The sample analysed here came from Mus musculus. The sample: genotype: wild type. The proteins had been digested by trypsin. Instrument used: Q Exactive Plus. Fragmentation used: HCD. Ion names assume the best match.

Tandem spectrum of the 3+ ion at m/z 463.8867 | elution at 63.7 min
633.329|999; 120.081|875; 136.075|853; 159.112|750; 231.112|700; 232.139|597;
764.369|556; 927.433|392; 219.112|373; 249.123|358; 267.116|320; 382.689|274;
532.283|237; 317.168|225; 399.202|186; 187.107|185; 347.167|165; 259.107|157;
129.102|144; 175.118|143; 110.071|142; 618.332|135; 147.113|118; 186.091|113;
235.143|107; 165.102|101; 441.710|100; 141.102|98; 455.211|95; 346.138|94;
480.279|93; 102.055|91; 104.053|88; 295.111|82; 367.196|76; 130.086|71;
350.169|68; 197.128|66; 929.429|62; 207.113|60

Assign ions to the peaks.
175.118 = y(1), 232.139 = y(2), 347.167 = y(3), 532.283 = y(4), 633.329 = y(5), 317.168 = y(5)^2, 764.369 = y(6), 382.689 = y(6)^2, 927.433 = y(7), 455.211 = y(7)-H2O^2, 259.107 = b(2)-H2O, 346.138 = b(3)-H2O, 102.055 = a(1), 249.123 = a(2), 159.112 = internal-SV-CO, 187.107 = internal-SV, 267.116 = internal-YM-CO, 295.111 = internal-YM, 350.169 = internal-SVY, 104.053 = Imm-M, 120.081 = Imm-F, 136.075 = Imm-Y

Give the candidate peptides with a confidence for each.
EFSVYMTK[Carbamidomethyl]DGR (0.90)

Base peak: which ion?
Identity of m/z 633.329: y(5) - the last 5 residues (TKDGR), charge 1+.

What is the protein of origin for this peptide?
Aspartate aminotransferase, mitochondrial (Got2, P05202), residues 397 to 407.

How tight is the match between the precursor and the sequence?
Expected m/z 463.8871; deviation -0.8 ppm.

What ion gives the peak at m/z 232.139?
The peak at m/z 232.139 is the ion y(2), which here means the last 2 residues (GR), charge 1+.